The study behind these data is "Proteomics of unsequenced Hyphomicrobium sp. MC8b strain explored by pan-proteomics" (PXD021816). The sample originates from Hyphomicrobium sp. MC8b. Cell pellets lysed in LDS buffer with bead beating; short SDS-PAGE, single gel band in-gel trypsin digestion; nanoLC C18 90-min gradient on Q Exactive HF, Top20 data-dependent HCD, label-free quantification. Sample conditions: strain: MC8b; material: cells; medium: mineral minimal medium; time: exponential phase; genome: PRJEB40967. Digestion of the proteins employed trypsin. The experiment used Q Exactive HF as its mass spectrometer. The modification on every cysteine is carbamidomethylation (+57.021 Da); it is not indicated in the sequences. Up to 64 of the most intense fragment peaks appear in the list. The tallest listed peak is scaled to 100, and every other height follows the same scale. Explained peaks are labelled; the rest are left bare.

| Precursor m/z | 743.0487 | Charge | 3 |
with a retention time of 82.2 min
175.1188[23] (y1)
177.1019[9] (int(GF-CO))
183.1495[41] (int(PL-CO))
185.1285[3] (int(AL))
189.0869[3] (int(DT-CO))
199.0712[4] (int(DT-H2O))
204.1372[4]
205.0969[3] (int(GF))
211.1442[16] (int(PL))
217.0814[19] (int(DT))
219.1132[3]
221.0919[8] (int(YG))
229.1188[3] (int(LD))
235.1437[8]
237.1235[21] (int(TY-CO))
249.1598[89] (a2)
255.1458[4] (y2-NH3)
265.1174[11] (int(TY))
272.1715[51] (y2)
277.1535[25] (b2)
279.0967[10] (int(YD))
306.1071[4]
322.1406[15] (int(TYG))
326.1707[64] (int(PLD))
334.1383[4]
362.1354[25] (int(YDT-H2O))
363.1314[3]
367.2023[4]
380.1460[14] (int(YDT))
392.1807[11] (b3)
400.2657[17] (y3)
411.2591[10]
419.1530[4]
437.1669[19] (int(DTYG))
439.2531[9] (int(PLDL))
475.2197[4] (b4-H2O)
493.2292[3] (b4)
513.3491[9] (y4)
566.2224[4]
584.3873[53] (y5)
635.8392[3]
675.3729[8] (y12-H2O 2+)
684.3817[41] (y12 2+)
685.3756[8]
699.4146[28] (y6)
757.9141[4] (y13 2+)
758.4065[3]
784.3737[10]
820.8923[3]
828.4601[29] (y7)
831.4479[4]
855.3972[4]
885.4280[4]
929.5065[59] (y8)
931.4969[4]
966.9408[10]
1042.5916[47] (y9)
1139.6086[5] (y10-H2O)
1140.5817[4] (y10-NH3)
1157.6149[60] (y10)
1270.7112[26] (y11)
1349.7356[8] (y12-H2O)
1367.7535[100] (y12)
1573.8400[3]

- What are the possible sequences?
  - LYDTYGFPLDLTEDALKPR	0.99

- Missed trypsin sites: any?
  None were missed.